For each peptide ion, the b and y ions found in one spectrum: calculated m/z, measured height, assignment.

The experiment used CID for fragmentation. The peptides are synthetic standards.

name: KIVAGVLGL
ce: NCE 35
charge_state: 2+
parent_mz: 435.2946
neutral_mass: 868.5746
peakList:
- [132.102, 80, "y1"]
- [189.123, 509, "y2"]
- [242.186, 50, "b2"]
- [302.207, 480, "y3"]
- [341.255, 400, "b3"]
- [369.747, 340, "b8(2+)"]
- [401.276, 130, "y4"]
- [412.292, 430, "b4"]
- [458.297, 180, "y5"]
- [469.313, 130, "b5"]
- [529.334, 490, "y6"]
- [568.382, 659, "b6"]
- [628.403, 100, "y7"]
- [681.466, 999, "b7"]
- [738.487, 410, "b8"]
- [741.487, 20, "y8"]

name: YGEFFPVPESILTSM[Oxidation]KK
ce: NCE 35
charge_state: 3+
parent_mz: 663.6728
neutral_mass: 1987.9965
peakList:
- [221.092, 90, "b2"]
- [350.135, 170, "b3"]
- [497.203, 130, "b4"]
- [575.313, 490, "y10(2+)"]
- [610.323, 30, "y5"]
- [624.847, 30, "y11(2+)"]
- [644.271, 210, "b5"]
- [673.373, 420, "y12(2+)"]
- [723.407, 20, "y6"]
- [746.908, 999, "y13(2+)"]
- [820.442, 969, "y14(2+)"]
- [840.393, 10, "b7"]
- [884.963, 320, "y15(2+)"]
- [913.474, 350, "y16(2+)"]
- [923.523, 20, "y8"]
- [1149.618, 70, "y10"]

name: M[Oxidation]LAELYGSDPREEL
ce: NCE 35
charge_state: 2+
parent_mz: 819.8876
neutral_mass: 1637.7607
peakList:
- [261.127, 50, "b2"]
- [332.164, 70, "b3"]
- [461.206, 90, "b4"]
- [546.288, 70, "y4"]
- [574.291, 200, "b5"]
- [589.788, 30, "y10(2+)"]
- [625.298, 30, "b11(2+)"]
- [643.341, 999, "y5"]
- [654.309, 50, "y11(2+)"]
- [689.819, 120, "b12(2+)"]
- [737.354, 390, "b6"]
- [746.370, 70, "y13(2+)"]
- [754.340, 310, "b13(2+)"]
- [758.368, 270, "y6"]
- [794.375, 120, "b7"]
- [845.400, 140, "y7"]
- [881.407, 120, "b8"]
- [902.421, 659, "y8"]
- [996.434, 589, "b9"]
- [1065.485, 579, "y9"]
- [1093.487, 50, "b10"]
- [1178.569, 250, "y10"]
- [1249.588, 40, "b11"]
- [1307.611, 170, "y11"]
- [1378.649, 110, "y12"]

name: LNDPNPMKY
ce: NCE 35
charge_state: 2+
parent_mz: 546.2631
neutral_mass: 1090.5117
peakList:
- [182.081, 260, "y1"]
- [228.134, 320, "b2"]
- [310.176, 330, "y2"]
- [326.660, 40, "y5(2+)"]
- [343.161, 599, "b3"]
- [375.186, 70, "y6(2+)"]
- [432.700, 50, "y7(2+)"]
- [440.214, 30, "b4"]
- [441.217, 90, "y3"]
- [455.726, 190, "b8(2+)"]
- [489.721, 60, "y8(2+)"]
- [538.269, 480, "y4"]
- [554.257, 200, "b5"]
- [651.310, 60, "b6"]
- [652.312, 60, "y5"]
- [749.365, 999, "y6"]
- [782.350, 739, "b7"]
- [864.392, 769, "y7"]
- [910.445, 609, "b8"]
- [978.435, 110, "y8"]

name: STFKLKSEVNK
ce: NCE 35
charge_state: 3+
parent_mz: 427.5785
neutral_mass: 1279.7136
peakList:
- [147.113, 20, "y1"]
- [189.087, 140, "b2"]
- [261.156, 20, "y2"]
- [288.653, 70, "y5(2+)"]
- [352.701, 30, "y6(2+)"]
- [353.218, 10, "b6(2+)"]
- [360.224, 110, "y3"]
- [396.734, 30, "b7(2+)"]
- [409.243, 699, "y7(2+)"]
- [461.256, 10, "b8(2+)"]
- [464.250, 40, "b4"]
- [473.290, 110, "y8(2+)"]
- [489.267, 40, "y4"]
- [510.790, 20, "b9(2+)"]
- [546.824, 999, "y9(2+)"]
- [567.811, 50, "b10(2+)"]
- [576.299, 330, "y5"]
- [577.334, 150, "b5"]
- [597.348, 150, "y10(2+)"]
- [704.394, 20, "y6"]
- [705.429, 70, "b6"]
- [817.478, 40, "y7"]

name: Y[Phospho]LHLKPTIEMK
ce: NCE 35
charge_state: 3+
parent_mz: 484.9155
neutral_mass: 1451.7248
peakList:
- [147.113, 70, "y1"]
- [260.644, 40, "y4(2+)"]
- [278.153, 669, "y2"]
- [311.167, 20, "y5(2+)"]
- [357.121, 220, "b2"]
- [359.694, 839, "y6(2+)"]
- [368.183, 150, "b5(2+)"]
- [407.196, 40, "y3"]
- [416.710, 80, "b6(2+)"]
- [423.741, 200, "y7(2+)"]
- [467.233, 649, "b7(2+)"]
- [480.283, 60, "y8(2+)"]
- [494.180, 210, "b3"]
- [520.280, 120, "y4"]
- [523.775, 60, "b8(2+)"]
- [548.813, 829, "y9(2+)"]
- [588.297, 999, "b9(2+)"]
- [605.355, 80, "y10(2+)"]
- [607.264, 390, "b4"]
- [621.328, 160, "y5"]
- [653.817, 220, "b10(2+)"]
- [718.380, 420, "y6"]
- [735.359, 360, "b5"]
- [832.412, 20, "b6"]
- [846.475, 80, "y7"]
- [959.559, 10, "y8"]
- [1046.543, 10, "b8"]

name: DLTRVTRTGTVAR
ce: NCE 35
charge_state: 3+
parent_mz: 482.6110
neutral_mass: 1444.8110
peakList:
- [175.119, 174, "y1"]
- [229.118, 87, "b2"]
- [345.224, 87, "y3"]
- [380.725, 87, "y7(2+)"]
- [421.746, 304, "b7(2+)"]
- [431.249, 261, "y8(2+)"]
- [446.272, 174, "y4"]
- [472.270, 43, "b8(2+)"]
- [503.294, 217, "y5"]
- [551.304, 130, "b10(2+)"]
- [585.336, 43, "b5"]
- [600.838, 999, "b11(2+)"]
- [604.341, 348, "y6"]
- [636.357, 652, "b12(2+)"]

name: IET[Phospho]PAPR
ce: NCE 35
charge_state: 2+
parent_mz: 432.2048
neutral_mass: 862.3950
peakList:
- [175.119, 50, "y1"]
- [220.634, 30, "y4(2+)"]
- [243.134, 400, "b2"]
- [272.172, 260, "y2"]
- [311.141, 30, "y5(2+)"]
- [343.209, 70, "y3"]
- [375.663, 110, "y6(2+)"]
- [424.148, 619, "b3"]
- [440.262, 999, "y4"]
- [521.201, 10, "b4"]
- [592.238, 80, "b5"]
- [621.276, 579, "y5"]
- [689.291, 20, "b6"]
- [750.318, 150, "y6"]

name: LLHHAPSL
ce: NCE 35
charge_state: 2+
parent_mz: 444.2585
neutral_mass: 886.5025
peakList:
- [132.102, 40, "y1"]
- [219.134, 60, "y2"]
- [227.175, 100, "b2"]
- [316.187, 400, "y3"]
- [331.174, 200, "y6(2+)"]
- [335.195, 120, "b6(2+)"]
- [378.711, 999, "b7(2+)"]
- [387.224, 410, "y4"]
- [501.293, 80, "b4"]
- [524.283, 60, "y5"]
- [572.330, 380, "b5"]
- [661.342, 320, "y6"]
- [669.383, 30, "b6"]
- [756.415, 210, "b7"]
- [774.426, 50, "y7"]

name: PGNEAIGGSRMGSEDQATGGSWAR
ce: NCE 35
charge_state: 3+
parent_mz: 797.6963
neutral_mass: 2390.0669
peakList:
- [269.124, 40, "b3"]
- [398.167, 60, "b4"]
- [432.235, 10, "y3"]
- [469.204, 60, "b5"]
- [470.236, 30, "b10(2+)"]
- [519.267, 20, "y4"]
- [524.744, 20, "y10(2+)"]
- [535.756, 40, "b11(2+)"]
- [564.267, 20, "b12(2+)"]
- [576.289, 30, "y5"]
- [582.288, 70, "b6"]
- [589.265, 10, "y11(2+)"]
- [607.783, 20, "b13(2+)"]
- [632.781, 10, "y12(2+)"]
- [633.310, 130, "y6"]
- [639.310, 20, "b7"]
- [661.292, 20, "y13(2+)"]
- [672.304, 50, "b14(2+)"]
- [696.331, 20, "b8"]
- [726.812, 30, "y14(2+)"]
- [729.818, 220, "b15(2+)"]
- [734.358, 190, "y7"]
- [783.363, 50, "b9"]
- [805.395, 70, "y8"]
- [829.365, 50, "b17(2+)"]
- [848.379, 50, "y16(2+)"]
- [876.890, 210, "y17(2+)"]
- [879.889, 40, "b18(2+)"]
- [905.400, 999, "y18(2+)"]
- [908.400, 20, "b19(2+)"]
- [933.454, 140, "y9"]
- [939.464, 20, "b10"]
- [961.942, 559, "y19(2+)"]
- [980.427, 30, "b21(2+)"]
- [997.461, 420, "y20(2+)"]
- [1048.481, 40, "y10"]
- [1061.982, 80, "y21(2+)"]
- [1070.505, 10, "b11"]
- [1073.466, 10, "b22(2+)"]
- [1108.985, 10, "b23(2+)"]
- [1119.004, 100, "y22(2+)"]
- [1147.514, 110, "y23(2+)"]
- [1177.523, 10, "y11"]
- [1321.577, 10, "y13"]

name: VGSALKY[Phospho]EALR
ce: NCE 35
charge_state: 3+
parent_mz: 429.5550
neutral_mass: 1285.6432
peakList:
- [157.097, 60, "b2"]
- [244.129, 20, "b3"]
- [288.203, 40, "y2"]
- [315.166, 20, "b4"]
- [359.240, 70, "y3"]
- [366.160, 40, "y5(2+)"]
- [400.191, 20, "b7(2+)"]
- [464.712, 20, "b8(2+)"]
- [486.749, 270, "y7(2+)"]
- [488.283, 30, "y4"]
- [500.231, 20, "b9(2+)"]
- [522.268, 120, "y8(2+)"]
- [556.345, 50, "b6"]
- [565.784, 529, "y9(2+)"]
- [594.295, 999, "y10(2+)"]
- [731.312, 20, "y5"]

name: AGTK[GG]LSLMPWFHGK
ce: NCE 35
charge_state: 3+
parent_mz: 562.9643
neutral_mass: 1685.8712
peakList:
- [204.134, 20, "y2"]
- [244.634, 10, "y4(2+)"]
- [337.674, 10, "y5(2+)"]
- [341.193, 30, "y3"]
- [386.200, 999, "y6(2+)"]
- [393.229, 30, "b7(2+)"]
- [451.721, 100, "y7(2+)"]
- [458.750, 40, "b8(2+)"]
- [472.251, 30, "b4"]
- [488.262, 70, "y4"]
- [507.276, 20, "b9(2+)"]
- [508.263, 40, "y8(2+)"]
- [551.779, 90, "y9(2+)"]
- [585.336, 50, "b5"]
- [600.316, 20, "b10(2+)"]
- [608.321, 50, "y10(2+)"]
- [672.367, 40, "b6"]
- [674.341, 80, "y5"]
- [729.390, 210, "y11(2+)"]
- [742.379, 40, "b12(2+)"]
- [771.394, 899, "y6"]
- [779.914, 40, "y12(2+)"]
- [785.452, 290, "b7"]
- [808.424, 20, "y13(2+)"]
- [902.434, 40, "y7"]
- [916.492, 170, "b8"]